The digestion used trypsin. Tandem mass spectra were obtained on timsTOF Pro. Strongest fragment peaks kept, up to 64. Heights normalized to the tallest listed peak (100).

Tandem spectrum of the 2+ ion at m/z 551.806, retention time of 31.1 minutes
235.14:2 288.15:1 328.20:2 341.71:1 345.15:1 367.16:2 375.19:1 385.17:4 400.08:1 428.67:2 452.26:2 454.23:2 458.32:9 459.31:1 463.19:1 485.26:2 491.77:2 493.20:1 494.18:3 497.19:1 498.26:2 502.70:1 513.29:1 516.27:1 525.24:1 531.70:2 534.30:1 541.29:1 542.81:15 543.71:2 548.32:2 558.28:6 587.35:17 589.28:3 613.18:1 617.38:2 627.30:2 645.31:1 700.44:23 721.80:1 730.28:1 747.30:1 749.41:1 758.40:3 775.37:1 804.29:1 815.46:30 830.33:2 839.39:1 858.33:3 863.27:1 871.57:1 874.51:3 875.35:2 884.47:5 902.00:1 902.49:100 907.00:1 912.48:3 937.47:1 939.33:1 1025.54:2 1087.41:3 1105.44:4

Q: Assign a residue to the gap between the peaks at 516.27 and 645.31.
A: The gap is 129.04, which matches glutamate (E), residue mass 129.04.

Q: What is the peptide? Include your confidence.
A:
1. SLSDLELIGR (0.99)

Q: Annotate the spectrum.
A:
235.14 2 n/a
288.15 1 b3
328.20 2 y3-NH3
341.71 1 y6-H2O^2
345.15 1 n/a
367.16 2 n/a
375.19 1 n/a
385.17 4 b4-H2O
400.08 1 n/a
428.67 2 n/a
452.26 2 n/a
454.23 2 n/a
458.32 9 y4
459.31 1 n/a
463.19 1 n/a
485.26 2 n/a
491.77 2 n/a
493.20 1 n/a
494.18 3 n/a
497.19 1 n/a
498.26 2 b5-H2O
502.70 1 n/a
513.29 1 n/a
516.27 1 b5
525.24 1 n/a
531.70 2 n/a
534.30 1 n/a
541.29 1 n/a
542.81 15 prec-H2O^2
543.71 2 n/a
548.32 2 n/a
558.28 6 n/a
587.35 17 y5
589.28 3 n/a
613.18 1 n/a
617.38 2 n/a
627.30 2 b6-H2O
645.31 1 b6
700.44 23 y6
721.80 1 n/a
730.28 1 n/a
747.30 1 n/a
749.41 1 n/a
758.40 3 b7
775.37 1 n/a
804.29 1 n/a
815.46 30 y7
830.33 2 n/a
839.39 1 n/a
858.33 3 n/a
863.27 1 n/a
871.57 1 n/a
874.51 3 n/a
875.35 2 n/a
884.47 5 y8-H2O
902.00 1 n/a
902.49 100 y8
907.00 1 n/a
912.48 3 n/a
937.47 1 n/a
939.33 1 n/a
1025.54 2 n/a
1087.41 3 n/a
1105.44 4 n/a